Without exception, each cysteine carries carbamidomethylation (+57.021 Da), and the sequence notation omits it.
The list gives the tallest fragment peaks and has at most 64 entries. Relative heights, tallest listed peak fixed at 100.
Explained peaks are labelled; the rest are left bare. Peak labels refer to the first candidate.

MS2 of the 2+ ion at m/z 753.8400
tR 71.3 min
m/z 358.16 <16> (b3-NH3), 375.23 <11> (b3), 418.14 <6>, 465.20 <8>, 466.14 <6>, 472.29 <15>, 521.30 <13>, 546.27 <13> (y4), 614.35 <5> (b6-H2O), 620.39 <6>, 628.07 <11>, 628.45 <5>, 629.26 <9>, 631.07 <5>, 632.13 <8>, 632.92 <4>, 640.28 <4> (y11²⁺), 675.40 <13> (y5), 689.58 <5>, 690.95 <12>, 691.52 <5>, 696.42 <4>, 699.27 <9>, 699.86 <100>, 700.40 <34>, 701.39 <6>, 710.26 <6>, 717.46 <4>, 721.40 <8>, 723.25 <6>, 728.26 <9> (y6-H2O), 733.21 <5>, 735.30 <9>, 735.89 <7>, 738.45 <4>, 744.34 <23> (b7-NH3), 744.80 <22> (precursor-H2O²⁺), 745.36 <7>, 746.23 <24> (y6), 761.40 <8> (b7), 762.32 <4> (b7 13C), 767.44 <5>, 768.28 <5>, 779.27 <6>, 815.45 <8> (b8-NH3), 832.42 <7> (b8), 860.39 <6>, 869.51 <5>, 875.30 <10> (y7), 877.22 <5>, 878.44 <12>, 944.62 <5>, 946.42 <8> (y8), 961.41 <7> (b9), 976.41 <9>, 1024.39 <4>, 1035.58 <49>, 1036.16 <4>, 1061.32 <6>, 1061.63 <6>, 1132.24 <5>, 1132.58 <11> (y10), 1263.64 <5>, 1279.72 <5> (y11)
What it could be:
- NLFADAEAEQNER (very high)
Modifications: none
Molecular formula: C62H95N19O25
Calculated monoisotopic mass: 1505.6746 Da
Backbone bonds with an ion: 7 of 12
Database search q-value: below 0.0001
Species: Prymnesium parvum
Precursor neutral mass: 1505.665 Da

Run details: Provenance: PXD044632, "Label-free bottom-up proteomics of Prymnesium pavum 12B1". Species: Prymnesium parvum. Cleaved with trypsin. Fragmentation was carried out by CID, with Orbitrap Fusion as the instrument. MS2 resolution: low (0.5 m/z tolerance).